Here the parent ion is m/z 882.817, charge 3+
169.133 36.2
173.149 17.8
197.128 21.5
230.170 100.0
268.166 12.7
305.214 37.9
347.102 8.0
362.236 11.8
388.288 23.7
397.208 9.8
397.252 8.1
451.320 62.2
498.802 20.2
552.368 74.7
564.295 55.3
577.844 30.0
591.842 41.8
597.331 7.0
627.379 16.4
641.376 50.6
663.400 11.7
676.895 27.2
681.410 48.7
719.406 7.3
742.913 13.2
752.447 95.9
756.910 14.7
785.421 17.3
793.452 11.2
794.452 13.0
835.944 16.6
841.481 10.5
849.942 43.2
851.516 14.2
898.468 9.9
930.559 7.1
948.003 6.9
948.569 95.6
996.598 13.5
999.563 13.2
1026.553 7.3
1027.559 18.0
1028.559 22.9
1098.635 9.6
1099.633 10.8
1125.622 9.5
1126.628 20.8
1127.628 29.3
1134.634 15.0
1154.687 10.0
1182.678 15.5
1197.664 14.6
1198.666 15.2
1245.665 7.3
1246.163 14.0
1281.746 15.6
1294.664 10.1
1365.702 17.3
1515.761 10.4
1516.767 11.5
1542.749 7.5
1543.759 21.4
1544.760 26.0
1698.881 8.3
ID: (tmtpro)-GSDK(tmtpro)WVAC(cam)GEPVAETK(tmtpro)
Chance of being right: 99%
Alternative assignments: n/a
Share of listed intensity explained: 63%
Cleavages seen: 14 of 15
From protein: Titin (TTN, Q8WZ42)
Position in protein: 14557-14572
Measured neutral mass: 2645.429 Da
Order not shown by the fragments: S2-D3
Fragment ions:
* 169.133 = int PV-CO
* 197.128 = int PV
* 268.166 = int PVA
* 305.214 = tag ion
* 347.102 = int C(cam)GE
* 362.236 = b1
* 397.208 = int EPVA
* 451.320 = y1
* 498.802 = b4(2+)
* 552.368 = y2
* 564.295 = b3
* 591.842 = b5(2+)
* 641.376 = b6(2+)
* 663.400 = y3-H2O
* 676.895 = b7(2+)
* 681.410 = y3
* 752.447 = y4
* 756.910 = b8(2+)
* 785.421 = b9(2+)
* 849.942 = b10(2+)
* 851.516 = y5
* 898.468 = b11(2+)
* 930.559 = y6-H2O
* 948.003 = b12(2+)
* 948.569 = y6
* 996.598 = b4
* 1134.634 = y8
* 1154.687 = a5
* 1182.678 = b5
* 1281.746 = b6
* 1294.664 = y9
* 1365.702 = y10
* 1698.881 = b10

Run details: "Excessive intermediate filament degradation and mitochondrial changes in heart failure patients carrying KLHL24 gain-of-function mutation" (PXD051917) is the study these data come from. Sample source (organism): Homo sapiens. The enzyme used for digestion was trypsin. The instrument in this experiment was Orbitrap Exploris 480; ions were fragmented by HCD.